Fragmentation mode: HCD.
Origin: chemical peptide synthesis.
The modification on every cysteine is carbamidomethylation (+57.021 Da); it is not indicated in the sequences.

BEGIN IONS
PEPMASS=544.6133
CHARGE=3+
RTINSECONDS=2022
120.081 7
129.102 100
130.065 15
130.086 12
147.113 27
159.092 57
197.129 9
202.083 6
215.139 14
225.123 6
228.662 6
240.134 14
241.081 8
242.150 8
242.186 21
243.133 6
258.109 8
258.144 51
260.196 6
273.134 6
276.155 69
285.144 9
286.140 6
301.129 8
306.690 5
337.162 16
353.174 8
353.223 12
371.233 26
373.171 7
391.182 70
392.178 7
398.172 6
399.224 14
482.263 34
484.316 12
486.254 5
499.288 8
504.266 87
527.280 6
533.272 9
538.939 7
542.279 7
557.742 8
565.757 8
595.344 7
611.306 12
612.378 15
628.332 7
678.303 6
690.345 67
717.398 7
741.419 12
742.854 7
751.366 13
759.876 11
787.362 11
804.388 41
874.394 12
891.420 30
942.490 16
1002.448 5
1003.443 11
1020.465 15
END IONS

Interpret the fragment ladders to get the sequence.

The neutral mass of the precursor (m/z 544.6133, 3+) is 1630.818 Da.

Reading from the C-terminal end, the y series starts at water plus a proton (19.018):
y1 147.113: +128.095 = K
y2 276.155: +129.042 = E
y3 391.182: +115.027 = D
y4 504.266: +113.084 = L/I
y5 690.345: +186.079 = W
y6 804.388: +114.043 = N
y7 891.420: +87.032 = S
y8 1020.465: +129.045 = E
Beyond the last y ion, up to the whole peptide (MH+): 611.36 = a gap, not read here

b ladder, read from the N-terminal end, beginning with a proton (1.007):
b2 242.186: +241.179 = tentatively K + L/I, order unknown
b3 371.233: +129.047 = E
b4 484.316: +113.083 = L/I
b5 612.378: +128.062 = Q
b6 741.419: +129.041 = E
b8 942.490: +201.071 = tentatively N + S, order unknown

Putting the steps together: [241.179]ELQESNWLDEK. This is not a full sequence. L = Leu or Ile.

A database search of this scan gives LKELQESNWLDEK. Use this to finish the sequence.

LK weighs 241.179, for the gap of 241.179.
The whole peptide comes to 1630.820 Da, against 1630.818 measured.

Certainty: firm, 99%
Matched peaks:
y1-H2O: 129.102
y1-NH3: 130.086
y1: 147.113
W immonium: 159.092
int. SN: 202.083
int. EL-CO: 215.139
int. EL-H2O: 225.123
int. LQ: 242.150
b2: 242.186
int. EL: 243.133
int. QE: 258.109
y2-H2O: 258.144
int. NW-CO: 273.134
y2: 276.155
int. NW: 301.129
b5^2: 306.690
y5-NH3^2: 337.162
b3: 371.233
y3-H2O: 373.171
y3: 391.182
b4: 484.316
y4-H2O: 486.254
int. KELQ: 499.288
y4: 504.266
parent-NH3^3: 538.939
y9-H2O^2: 565.757
b5-NH3: 595.344
b5: 612.378
y5: 690.345
b6: 741.419
y12-NH3^2: 751.366
y12^2: 759.876
y6-NH3: 787.362
y6: 804.388
y7-NH3: 874.394
y7: 891.420
b8: 942.490
y8-H2O: 1002.448
y8-NH3: 1003.443
y8: 1020.465